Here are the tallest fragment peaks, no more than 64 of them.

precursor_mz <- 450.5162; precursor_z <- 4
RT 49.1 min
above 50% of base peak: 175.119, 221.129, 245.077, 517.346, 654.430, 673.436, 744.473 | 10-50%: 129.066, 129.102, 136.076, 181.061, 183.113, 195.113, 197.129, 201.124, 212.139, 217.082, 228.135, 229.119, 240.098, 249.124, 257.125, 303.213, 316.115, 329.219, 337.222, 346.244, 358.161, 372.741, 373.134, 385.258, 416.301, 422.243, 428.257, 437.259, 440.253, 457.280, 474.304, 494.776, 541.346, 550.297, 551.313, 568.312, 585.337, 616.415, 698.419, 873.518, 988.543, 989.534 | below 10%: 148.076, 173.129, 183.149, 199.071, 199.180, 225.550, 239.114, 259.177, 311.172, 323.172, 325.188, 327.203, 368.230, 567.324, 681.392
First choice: KTVQQILDEAGVTLKR [99%]
Formula: C78H139N23O25
Share of listed intensity explained: 67%
Backbone bonds with an ion: 13 of 15
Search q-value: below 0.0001
Protein match: Elongation factor Ts (tsf, A0ABY6ICE8)
Residues: 255-270
Precursor neutral mass: 1798.036 Da
Identified fragments: internal AG (129.066), internal TV-CO (173.129), y1 (175.119), internal TV-H2O (183.113), internal TV (201.124), b2-H2O (212.139), internal DE-CO (217.082), internal VQ (228.135), internal LD (229.119), internal DE (245.077), internal QQ (257.125), y4²⁺ (259.177), y2 (303.213), internal DEA (316.115), b3 (329.219), y6²⁺ (337.222), internal LDE (358.161), y7²⁺ (372.741), internal DEAG (373.134), y3 (416.301), y8-H2O²⁺ (428.257), y8²⁺ (437.259), b4-NH3 (440.253), b4 (457.280), y9²⁺ (494.776), y4 (517.346), y10²⁺ (551.313), b5-H2O (567.324), b5-NH3 (568.312), b5 (585.337), y5 (616.415), y6 (673.436), b6-NH3 (681.392), b6 (698.419), y7 (744.473), y8 (873.518), y9 (988.543)

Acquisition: Origin (species): Streptomyces peucetius subsp. caesius. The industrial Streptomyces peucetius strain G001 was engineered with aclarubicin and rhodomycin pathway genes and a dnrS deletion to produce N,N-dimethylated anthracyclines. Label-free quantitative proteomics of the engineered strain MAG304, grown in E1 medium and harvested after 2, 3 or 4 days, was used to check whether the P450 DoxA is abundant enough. For digestion, trypsin was used. Precursors were fragmented using HCD; instrument: Q Exactive HF.